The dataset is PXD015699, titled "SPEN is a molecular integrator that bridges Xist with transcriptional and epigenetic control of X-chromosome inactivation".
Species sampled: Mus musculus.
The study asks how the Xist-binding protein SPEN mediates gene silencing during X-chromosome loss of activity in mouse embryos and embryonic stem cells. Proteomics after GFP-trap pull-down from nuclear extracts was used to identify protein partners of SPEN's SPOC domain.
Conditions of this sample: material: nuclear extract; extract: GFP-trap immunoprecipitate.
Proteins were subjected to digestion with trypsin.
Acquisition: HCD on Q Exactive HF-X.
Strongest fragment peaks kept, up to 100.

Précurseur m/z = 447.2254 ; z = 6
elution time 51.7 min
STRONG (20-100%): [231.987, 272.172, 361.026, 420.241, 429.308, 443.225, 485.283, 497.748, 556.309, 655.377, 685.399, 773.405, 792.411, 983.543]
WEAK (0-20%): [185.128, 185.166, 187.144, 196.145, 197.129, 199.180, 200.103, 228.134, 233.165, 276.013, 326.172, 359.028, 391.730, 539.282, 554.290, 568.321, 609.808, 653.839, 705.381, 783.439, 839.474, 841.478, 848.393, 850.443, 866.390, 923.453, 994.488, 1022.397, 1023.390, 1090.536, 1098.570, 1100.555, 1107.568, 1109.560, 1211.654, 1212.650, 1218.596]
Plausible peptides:
- KENALVQMADGSQAQLAMSHLNGHK, probability 99%
Elemental formula: C111H184N36O37S2; Calculated monoisotopic mass: 2677.3065 Da; Mass error: +0.9 ppm; Share of listed intensity explained: 31%; Cleavages seen: 11 of 24; Residues the ladder does not order: K1-A4, M8-Q13, A14-Q15, L21-K25
Matched peaks:
* 443.225 = b4
* 497.748 = y9 2+
* 539.282 = b5-NH3
* 554.290 = y10 2+
* 556.309 = b5
* 568.321 = y5
* 609.808 = y11-NH3 2+
* 653.839 = y12 2+
* 655.377 = b6
* 705.381 = y6
* 783.439 = b7
* 792.411 = y7
* 923.453 = y8
* 994.488 = y9
* 1107.568 = y10
* 1218.596 = y11-NH3